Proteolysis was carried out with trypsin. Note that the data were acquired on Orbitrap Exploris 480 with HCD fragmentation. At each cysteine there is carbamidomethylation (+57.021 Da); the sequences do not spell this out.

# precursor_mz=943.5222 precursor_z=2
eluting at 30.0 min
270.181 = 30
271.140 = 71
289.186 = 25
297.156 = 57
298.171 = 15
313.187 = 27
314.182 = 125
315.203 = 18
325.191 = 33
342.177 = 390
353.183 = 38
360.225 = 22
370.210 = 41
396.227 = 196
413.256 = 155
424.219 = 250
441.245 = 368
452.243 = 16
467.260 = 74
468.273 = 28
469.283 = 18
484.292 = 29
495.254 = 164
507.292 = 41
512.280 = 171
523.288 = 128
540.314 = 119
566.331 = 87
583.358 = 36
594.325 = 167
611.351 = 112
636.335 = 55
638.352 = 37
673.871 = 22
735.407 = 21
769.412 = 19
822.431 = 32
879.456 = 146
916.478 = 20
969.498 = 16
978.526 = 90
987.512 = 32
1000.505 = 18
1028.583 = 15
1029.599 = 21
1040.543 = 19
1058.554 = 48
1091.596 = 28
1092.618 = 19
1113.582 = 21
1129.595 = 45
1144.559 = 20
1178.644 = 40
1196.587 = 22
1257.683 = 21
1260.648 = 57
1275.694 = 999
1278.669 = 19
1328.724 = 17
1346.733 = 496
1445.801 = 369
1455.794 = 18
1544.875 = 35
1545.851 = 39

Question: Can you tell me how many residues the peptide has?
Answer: 20 residues.

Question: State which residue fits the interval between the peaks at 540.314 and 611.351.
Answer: Gap: 71.037 | Match: alanine (A) | Residue mass: 71.037

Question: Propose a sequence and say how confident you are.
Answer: VAGNVVAPSLVGSVEFAAAK
Estimated probability: 99%

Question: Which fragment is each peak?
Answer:
m/z 270.18: int VVA
m/z 271.14: int GNV
m/z 289.19: y3
m/z 313.19: int NVV
m/z 314.18: a4
m/z 342.18: b4
m/z 360.23: y4
m/z 370.21: int GNVV
m/z 424.22: b5-NH3
m/z 441.25: b5
m/z 507.29: y5
m/z 523.29: b6-NH3
m/z 540.31: b6
m/z 583.36: a7
m/z 594.33: b7-NH3
m/z 611.35: b7
m/z 636.34: y6
m/z 638.35: y13++
m/z 673.87: y14++
m/z 735.41: y7
m/z 822.43: y8
m/z 879.46: y9
m/z 978.53: y10
m/z 1178.64: y12
m/z 1257.68: y13-H2O
m/z 1275.69: y13
m/z 1328.72: y14-H2O
m/z 1346.73: y14
m/z 1445.80: y15
m/z 1544.88: y16